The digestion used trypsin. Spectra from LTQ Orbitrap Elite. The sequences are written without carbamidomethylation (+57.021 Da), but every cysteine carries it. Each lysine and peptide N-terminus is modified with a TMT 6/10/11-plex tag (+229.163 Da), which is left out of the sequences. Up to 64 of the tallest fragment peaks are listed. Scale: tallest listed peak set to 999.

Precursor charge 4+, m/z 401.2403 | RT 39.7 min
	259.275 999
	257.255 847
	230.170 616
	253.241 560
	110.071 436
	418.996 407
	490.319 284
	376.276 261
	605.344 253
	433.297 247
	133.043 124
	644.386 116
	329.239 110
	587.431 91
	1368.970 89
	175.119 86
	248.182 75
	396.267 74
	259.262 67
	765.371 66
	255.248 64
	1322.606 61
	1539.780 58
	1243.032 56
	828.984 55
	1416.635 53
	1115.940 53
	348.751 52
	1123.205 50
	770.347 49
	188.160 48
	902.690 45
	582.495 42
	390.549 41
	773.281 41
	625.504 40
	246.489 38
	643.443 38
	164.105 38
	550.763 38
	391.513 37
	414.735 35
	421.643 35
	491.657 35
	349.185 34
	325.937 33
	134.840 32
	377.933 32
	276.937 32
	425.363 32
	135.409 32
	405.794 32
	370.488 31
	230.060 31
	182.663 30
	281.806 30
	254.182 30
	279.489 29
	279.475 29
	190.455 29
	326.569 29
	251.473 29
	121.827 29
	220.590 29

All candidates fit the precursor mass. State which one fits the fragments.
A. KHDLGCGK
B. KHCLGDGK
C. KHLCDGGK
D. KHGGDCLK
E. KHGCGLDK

Best fit: C
Matches (b and y ions) = 4 for A, 5 for B, 7 for C, 2 for D and 2 for E.

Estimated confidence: high
Peaks accounted for: 110.071 -> immonium H, 133.043 -> immonium C(cam), 230.170 -> whole tag, 376.276 -> y1, 390.549 -> b6+++, 433.297 -> y2, 490.319 -> y3, 587.431 -> b1, 605.344 -> y4, 765.371 -> y5